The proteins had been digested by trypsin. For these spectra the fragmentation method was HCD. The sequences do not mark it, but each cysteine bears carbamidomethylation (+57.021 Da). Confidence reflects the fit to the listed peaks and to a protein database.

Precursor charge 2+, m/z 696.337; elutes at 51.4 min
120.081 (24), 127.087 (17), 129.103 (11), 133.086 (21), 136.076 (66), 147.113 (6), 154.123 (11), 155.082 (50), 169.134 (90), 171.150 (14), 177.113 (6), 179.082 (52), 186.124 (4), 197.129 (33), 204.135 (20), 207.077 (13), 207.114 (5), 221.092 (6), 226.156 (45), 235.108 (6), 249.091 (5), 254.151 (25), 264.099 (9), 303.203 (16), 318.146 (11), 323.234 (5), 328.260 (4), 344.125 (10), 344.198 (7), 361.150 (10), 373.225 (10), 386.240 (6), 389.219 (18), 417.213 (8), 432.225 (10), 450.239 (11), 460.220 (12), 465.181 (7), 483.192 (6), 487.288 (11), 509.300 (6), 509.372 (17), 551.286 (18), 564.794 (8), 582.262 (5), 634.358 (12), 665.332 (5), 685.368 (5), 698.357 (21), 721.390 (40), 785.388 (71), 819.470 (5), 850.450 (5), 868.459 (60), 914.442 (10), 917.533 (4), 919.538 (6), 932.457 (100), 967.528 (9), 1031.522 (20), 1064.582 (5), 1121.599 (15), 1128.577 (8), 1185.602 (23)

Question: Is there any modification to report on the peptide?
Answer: Yes, namely carbamylation on the N-terminus and oxidation on M9.

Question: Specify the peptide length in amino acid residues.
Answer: The peptide has 12 residues.

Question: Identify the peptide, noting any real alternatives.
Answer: (carb)-YGPVFSFTM(ox)VGK
ID confidence: 90%

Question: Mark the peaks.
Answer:
120.081 Imm-F
127.087 GP-CO internal
129.103 y1-H2O
136.076 Imm-Y
147.113 y1
155.082 GP internal
169.134 PV-CO internal
179.082 a1
186.124 y2-H2O
197.129 PV internal
204.135 y2
207.077 b1
207.114 FS-CO internal
235.108 FS internal
249.091 TM(ox) internal
254.151 GPV internal
264.099 b2
303.203 y3
344.198 PVF internal
361.150 b3
386.240 y4-CH4SO
432.225 y4-H2O
450.239 y4
460.220 b4
483.192 SFTM(ox) internal
487.288 y5-CH4SO
551.286 y5
564.794 y10++
634.358 y6-CH4SO
698.357 y6
721.390 y7-CH4SO
785.388 y7
868.459 y8-CH4SO
914.442 y8-H2O
932.457 y8
967.528 y9-CH4SO
1031.522 y9
1064.582 y10-CH4SO
1121.599 y11-CH4SO
1128.577 y10
1185.602 y11

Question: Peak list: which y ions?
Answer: y1, y2, y3, y4, y5, y6, y7, y8, y9, y10 and y11.

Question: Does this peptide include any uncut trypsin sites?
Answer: Count: 0.

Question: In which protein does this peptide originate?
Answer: Lanosterol 14-alpha demethylase (Cyp51a1, Q8K0C4), residues 92 to 103.